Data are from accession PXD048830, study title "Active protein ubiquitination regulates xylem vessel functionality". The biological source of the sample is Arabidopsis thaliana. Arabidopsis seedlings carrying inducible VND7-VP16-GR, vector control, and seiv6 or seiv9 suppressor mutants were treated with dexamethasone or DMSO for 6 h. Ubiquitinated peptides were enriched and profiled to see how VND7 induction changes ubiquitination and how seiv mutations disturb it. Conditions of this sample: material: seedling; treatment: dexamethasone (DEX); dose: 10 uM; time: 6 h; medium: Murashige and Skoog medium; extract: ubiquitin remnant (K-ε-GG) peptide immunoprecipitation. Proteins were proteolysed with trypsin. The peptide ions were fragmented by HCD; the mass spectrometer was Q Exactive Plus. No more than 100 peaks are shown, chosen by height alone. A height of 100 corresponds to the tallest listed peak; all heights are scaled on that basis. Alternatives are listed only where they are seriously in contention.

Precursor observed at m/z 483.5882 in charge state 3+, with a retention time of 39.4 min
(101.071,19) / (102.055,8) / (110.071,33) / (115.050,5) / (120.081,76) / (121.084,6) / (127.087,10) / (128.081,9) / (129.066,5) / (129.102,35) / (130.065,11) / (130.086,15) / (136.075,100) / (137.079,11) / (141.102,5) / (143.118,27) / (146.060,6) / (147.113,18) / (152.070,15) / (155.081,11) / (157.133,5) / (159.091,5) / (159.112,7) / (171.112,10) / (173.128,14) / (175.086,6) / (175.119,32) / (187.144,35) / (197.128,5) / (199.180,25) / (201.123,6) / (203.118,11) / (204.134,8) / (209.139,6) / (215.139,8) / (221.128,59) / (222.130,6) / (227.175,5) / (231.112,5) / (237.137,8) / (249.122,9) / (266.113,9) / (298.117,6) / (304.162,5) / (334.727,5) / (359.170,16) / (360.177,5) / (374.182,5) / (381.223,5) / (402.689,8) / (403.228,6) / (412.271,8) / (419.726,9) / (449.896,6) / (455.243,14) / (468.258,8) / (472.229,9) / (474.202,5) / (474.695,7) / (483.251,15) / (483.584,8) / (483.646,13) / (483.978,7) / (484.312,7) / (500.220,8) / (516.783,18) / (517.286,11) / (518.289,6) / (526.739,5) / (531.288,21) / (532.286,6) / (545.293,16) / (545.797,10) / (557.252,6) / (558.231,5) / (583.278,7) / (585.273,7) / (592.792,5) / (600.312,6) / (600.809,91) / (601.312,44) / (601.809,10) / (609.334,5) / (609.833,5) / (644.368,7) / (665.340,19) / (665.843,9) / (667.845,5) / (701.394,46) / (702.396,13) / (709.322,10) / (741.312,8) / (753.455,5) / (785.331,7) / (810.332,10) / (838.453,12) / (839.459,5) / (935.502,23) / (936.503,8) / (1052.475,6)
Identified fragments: 175.119 [y1+] | 231.112 [y4++] | 810.332 [y7+] | 1052.475 [y8+] | 526.739 [y8++] | 583.278 [y9++] | 171.112 [b2+] | 558.231 [y5-H2O+] | 143.118 [a2+] | 483.584 [precursor+++] | 120.081 [immonium F] | 121.084 [immonium F iso1]
Peptide: AVIIK[GG]SFDDGNR, almost certain, 98%
Modifications: a diglycine remnant of ubiquitin on K5
Calculated mass: 1447.7419 Da
Error: +0.6 ppm
Intensity explained: 15%
Cleavages seen: 6 of 11
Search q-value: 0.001